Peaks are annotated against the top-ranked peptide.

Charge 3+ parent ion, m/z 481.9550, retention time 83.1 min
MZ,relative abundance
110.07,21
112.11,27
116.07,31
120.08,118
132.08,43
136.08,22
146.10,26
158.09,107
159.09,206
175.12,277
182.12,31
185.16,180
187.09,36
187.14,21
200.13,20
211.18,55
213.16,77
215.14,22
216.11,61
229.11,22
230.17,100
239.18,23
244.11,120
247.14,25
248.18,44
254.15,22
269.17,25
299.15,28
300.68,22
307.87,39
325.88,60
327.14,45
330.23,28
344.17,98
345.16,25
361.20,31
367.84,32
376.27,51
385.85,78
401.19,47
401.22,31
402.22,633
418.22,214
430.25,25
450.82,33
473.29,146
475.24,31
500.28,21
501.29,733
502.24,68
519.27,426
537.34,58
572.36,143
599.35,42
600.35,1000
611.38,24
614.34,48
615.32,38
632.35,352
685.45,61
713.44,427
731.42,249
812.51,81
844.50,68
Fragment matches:
y1 +R 175.12
y2 +W 361.20
y3 +G 418.22
y4 +T 519.27
y5 +L 632.35
y6 +V 731.42
y7 +I 844.50
b2 +(+229.16)-GD 402.22
b3 +V 501.29
b4 +V 600.35
b5 +I 713.44
b6 +V 812.51
y1-NH3 158.09
y2-NH3 344.17
y3-NH3 401.19
y4-NH3 502.24
y5-H2O 614.34
y5-NH3 615.32
a3 473.29
a4 572.36
a5 685.45
int. VI-CO 185.16
int. LT-CO 187.14
int. VI 213.16
int. LT 215.14
int. GW-CO 216.11
int. GW 244.11
int. TGW-H2O 327.14
int. TGW 345.16
immonium W 159.09
whole tag 230.17
Plausible peptides:
  (+229.16)-GDVVIVLTGWR, probability 99%
Chemical formula: C64[13C]4H111N16[15N]O17; Error: -1.2 ppm; Matched intensity: 84%; Bond coverage: 9 of 10; Protein: Pyruvate kinase PKM (Pkm, P52480); Location: 506-516; Precursor neutral mass: 1442.843 Da

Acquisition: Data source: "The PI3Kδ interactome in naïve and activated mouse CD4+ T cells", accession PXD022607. Origin (species): Mus musculus. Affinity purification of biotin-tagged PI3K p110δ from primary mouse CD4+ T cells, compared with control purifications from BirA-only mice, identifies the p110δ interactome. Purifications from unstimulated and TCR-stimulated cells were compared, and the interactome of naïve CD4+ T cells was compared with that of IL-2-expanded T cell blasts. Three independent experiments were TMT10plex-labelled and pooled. Sample details: material: CD4+ T cell blasts; extract: streptavidin affinity purification; mixed: p110δ-AviTag vs control pull-down, unstimulated vs TCR-stimulated. The protease here was trypsin. Acquired on Q Exactive Plus with HCD.